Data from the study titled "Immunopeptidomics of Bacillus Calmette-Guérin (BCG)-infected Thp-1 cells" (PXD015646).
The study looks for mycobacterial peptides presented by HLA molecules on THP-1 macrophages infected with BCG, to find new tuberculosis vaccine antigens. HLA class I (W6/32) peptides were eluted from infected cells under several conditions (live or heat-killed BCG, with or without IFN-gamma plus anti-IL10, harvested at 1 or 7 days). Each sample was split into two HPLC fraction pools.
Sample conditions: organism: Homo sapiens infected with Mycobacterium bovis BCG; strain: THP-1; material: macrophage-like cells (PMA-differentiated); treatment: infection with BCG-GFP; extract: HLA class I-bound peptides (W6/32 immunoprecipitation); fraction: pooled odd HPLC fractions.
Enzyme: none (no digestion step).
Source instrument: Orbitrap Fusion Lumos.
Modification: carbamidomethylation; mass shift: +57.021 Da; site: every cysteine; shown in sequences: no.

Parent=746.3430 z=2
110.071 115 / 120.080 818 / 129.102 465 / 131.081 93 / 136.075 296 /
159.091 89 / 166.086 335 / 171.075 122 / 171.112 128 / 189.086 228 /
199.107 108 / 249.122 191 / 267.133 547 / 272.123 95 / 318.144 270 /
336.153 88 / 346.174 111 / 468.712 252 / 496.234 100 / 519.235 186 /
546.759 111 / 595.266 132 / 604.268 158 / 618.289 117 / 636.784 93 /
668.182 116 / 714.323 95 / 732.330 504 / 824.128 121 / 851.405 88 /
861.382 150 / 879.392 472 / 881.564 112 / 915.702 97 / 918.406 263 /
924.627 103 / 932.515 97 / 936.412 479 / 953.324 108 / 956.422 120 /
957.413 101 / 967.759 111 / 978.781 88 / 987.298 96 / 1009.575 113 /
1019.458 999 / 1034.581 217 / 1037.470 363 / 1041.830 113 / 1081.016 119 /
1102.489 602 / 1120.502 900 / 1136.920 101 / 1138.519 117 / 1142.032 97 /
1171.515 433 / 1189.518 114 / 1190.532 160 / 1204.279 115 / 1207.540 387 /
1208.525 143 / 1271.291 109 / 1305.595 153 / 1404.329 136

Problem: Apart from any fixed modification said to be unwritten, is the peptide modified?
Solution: No modifications to list.

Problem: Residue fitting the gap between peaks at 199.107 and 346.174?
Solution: A gap of 147.067 fits phenylalanine (F), residue mass 147.068.

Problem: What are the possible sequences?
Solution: TPFGGGTGGFGTTSTF
Est. probability: 0.90
Other candidates: PTFGGGTGGFGTTSTF (confidence 0.10)
The order of two neighbouring residues is in doubt.

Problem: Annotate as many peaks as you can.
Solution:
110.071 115 ? / 120.080 818 immonium F / 129.102 465 ? / 131.081 93 ? / 136.075 296 ? /
159.091 89 ? / 166.086 335 y_1 / 171.075 122 int(TS-H2O) / 171.112 128 a_2 / 189.086 228 int(TS) /
199.107 108 b_2 / 249.122 191 y_2-H2O / 267.133 547 y_2 / 272.123 95 ? / 318.144 270 ? /
336.153 88 y_3-H2O / 346.174 111 b_3 / 468.712 252 ? / 496.234 100 ? / 519.235 186 ? /
546.759 111 ? / 595.266 132 y_6-H2O / 604.268 158 ? / 618.289 117 b_7 / 636.784 93 ? /
668.182 116 ? / 714.323 95 b_9-H2O / 732.330 504 b_9 / 824.128 121 ? / 851.405 88 a_10 /
861.382 150 b_10-H2O / 879.392 472 b_10 / 881.564 112 ? / 915.702 97 ? / 918.406 263 b_11-H2O /
924.627 103 ? / 932.515 97 ? / 936.412 479 b_11 / 953.324 108 ? / 956.422 120 ? /
957.413 101 y_10-H2O / 967.759 111 ? / 978.781 88 ? / 987.298 96 ? / 1009.575 113 ? /
1019.458 999 b_12-H2O / 1034.581 217 ? / 1037.470 363 b_12 / 1041.830 113 ? / 1081.016 119 ? /
1102.489 602 ? / 1120.502 900 b_13-H2O / 1136.920 101 ? / 1138.519 117 b_13 / 1142.032 97 ? /
1171.515 433 ? / 1189.518 114 ? / 1190.532 160 ? / 1204.279 115 ? / 1207.540 387 b_14-H2O /
1208.525 143 ? / 1271.291 109 ? / 1305.595 153 ? / 1404.329 136 ?

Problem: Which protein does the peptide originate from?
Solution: Nuclear pore complex protein Nup98-Nup96 (NUP98, P52948, Homo sapiens), residues 8 to 23.

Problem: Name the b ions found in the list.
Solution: b2, b3, b7, b9, b10, b11, b12 and b13.